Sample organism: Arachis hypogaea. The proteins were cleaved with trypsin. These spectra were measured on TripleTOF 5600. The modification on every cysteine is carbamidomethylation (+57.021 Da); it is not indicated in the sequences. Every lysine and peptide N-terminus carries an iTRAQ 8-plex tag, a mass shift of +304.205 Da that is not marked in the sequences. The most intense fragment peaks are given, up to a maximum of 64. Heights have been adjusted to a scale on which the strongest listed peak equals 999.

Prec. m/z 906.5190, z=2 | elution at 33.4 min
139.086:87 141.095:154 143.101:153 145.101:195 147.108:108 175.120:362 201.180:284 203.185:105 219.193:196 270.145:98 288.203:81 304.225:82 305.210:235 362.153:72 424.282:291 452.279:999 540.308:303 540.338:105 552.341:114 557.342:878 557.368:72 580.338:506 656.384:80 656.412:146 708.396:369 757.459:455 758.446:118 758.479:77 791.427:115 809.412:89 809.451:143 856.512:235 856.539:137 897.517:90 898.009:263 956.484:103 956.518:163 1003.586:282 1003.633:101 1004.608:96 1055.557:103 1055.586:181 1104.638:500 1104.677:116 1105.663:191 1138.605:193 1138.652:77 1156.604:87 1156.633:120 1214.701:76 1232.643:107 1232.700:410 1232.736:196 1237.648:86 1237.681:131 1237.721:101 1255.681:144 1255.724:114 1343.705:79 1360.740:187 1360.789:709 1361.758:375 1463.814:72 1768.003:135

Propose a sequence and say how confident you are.
FQQTFVTVPATLR
How sure: 99%

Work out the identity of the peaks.
175.120 y1, 270.145 int(PAT), 288.203 y2, 305.210 whole tag, 424.282 a1, 452.279 b1, 540.308 y5-17, 552.341 a2, 557.342 y5, 580.338 b2, 656.412 y6, 708.396 b3, 757.459 y7, 791.427 b4-18, 809.451 b4, 856.512 y8, 897.517 parent-18^2, 898.009 parent-17^2, 956.518 b5, 1003.586 y9, 1055.586 b6, 1104.638 y10, 1138.605 b7-18, 1156.633 b7, 1214.701 y11-18, 1232.700 y11, 1237.681 b8-18, 1255.681 b8, 1360.740 y12

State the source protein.
Peroxidase (Ahy_A01g003432, A0A445ETI3), residues 52 to 64 (shared; other genes: 1).

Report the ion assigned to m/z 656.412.
Peak at m/z 656.412, assigned y6: the last 6 residues (VPATLR), charge 1+.

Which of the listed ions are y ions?
y1, y2, y5, y6, y7, y8, y9, y10, y11 and y12.

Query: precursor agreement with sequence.
Calc. m/z 906.5197, error -0.8 ppm.